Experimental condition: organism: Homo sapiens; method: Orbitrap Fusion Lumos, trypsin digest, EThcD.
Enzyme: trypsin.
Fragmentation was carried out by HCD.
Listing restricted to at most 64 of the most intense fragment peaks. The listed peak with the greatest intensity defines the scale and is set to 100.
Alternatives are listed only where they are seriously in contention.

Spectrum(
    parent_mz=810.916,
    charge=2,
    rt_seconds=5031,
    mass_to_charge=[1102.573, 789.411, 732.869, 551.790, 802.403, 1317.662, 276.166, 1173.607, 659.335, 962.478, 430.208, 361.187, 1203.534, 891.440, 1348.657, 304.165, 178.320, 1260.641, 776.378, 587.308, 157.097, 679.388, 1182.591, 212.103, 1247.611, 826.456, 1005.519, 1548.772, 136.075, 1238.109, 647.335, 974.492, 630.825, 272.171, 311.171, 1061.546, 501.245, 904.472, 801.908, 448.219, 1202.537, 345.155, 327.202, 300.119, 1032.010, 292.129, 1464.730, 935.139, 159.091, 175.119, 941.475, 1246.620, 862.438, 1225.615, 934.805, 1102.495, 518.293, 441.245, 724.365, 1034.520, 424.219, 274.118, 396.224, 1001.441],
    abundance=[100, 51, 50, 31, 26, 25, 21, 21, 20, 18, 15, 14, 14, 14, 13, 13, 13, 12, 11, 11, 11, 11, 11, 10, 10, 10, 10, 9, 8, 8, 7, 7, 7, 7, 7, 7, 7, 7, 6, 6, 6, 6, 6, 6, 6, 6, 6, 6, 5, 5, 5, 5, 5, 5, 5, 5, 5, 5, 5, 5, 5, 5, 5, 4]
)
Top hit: (carb)-LFGSAPTKEEIETR
Certainty: 0.85
Also possible: none of these, probability 0.15
Mods: carbamylation on the N-terminus
Elemental formula: C70H113N19O25
Monoisotopic mass: 1619.8155 Da
Cleavages seen: 12 of 13
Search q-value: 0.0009
Observed mass: 1619.817 Da
Order taken from the database: I11-E12
Fragment annotation: 157.097 [b1], 175.119 [y1], 274.118 [FGS-H2O internal], 276.166 [y2], 292.129 [FGS internal], 304.165 [b2], 327.202 [PTK internal], 361.187 [b3], 430.208 [b4-H2O], 448.219 [b4], 501.245 [b5-H2O], 518.293 [y4], 551.790 [y9 2+], 587.308 [y10 2+], 630.825 [y11 2+], 647.335 [y5], 659.335 [y12 2+], 732.869 [y13 2+], 776.378 [y6], 801.908 [precursor-H2O 2+], 802.403 [precursor-NH3 2+], 904.472 [y7], 974.492 [b9], 1005.519 [y8], 1102.573 [y9], 1173.607 [y10], 1260.641 [y11], 1317.662 [y12], 1464.730 [y13]